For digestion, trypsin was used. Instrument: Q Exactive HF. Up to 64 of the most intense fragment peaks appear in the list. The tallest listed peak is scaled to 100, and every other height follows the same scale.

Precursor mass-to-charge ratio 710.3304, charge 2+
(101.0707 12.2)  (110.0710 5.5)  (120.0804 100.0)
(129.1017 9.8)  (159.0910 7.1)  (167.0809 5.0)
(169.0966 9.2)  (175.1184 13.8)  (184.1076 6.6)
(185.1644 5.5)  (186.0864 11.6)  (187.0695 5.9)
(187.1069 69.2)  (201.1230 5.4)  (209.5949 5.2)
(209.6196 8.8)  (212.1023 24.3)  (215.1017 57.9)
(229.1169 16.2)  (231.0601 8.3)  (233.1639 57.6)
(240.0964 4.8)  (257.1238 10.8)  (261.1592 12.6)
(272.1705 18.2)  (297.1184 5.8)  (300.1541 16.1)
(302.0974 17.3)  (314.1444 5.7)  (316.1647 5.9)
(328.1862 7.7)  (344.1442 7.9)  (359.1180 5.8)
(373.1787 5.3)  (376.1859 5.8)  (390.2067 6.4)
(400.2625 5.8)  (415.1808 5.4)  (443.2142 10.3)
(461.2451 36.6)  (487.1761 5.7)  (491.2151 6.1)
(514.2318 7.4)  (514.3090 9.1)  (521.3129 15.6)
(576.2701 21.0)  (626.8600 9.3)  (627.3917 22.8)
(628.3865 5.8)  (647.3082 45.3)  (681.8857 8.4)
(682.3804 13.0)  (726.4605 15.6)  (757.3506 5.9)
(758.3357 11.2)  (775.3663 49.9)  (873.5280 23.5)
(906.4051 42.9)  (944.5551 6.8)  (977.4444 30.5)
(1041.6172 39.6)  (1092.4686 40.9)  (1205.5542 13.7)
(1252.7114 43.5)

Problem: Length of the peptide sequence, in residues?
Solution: A total of 13 residues.

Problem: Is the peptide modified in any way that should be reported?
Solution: No, none.

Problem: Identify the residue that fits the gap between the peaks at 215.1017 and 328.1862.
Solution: The difference is 113.0845, which corresponds to leucine or isoleucine (L/I), residue mass 113.0841.

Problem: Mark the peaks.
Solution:
175.1184,y1
390.2067,y3
461.2451,y4
576.2701,y5
647.3082,y6
775.3663,y7
906.4051,y8
977.4444,y9
1092.4686,y10
1205.5542,y11
215.1017,b2
328.1862,b3
443.2142,b4
373.1787,y3-NH3
757.3506,y7-H2O
758.3357,y7-NH3
187.1069,a2
186.0864,int. AN
187.0695,int. DA
201.1230,int. LD-CO
229.1169,int. LD
300.1541,int. LDA
101.0707,Imm-Q

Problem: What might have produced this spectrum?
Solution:
- DVLDAMQADANTR | 0.99
Probably mixed in: FLDDAGQQPNPAFVLNKPR (3+), giving b2 261.1592, y2 272.1705, b3 376.1859, y3 400.2625, b4 491.2151, y4 514.3090, y5 627.3917, y6 726.4605, y7 873.5280, y9 1041.6172, y11 1252.7114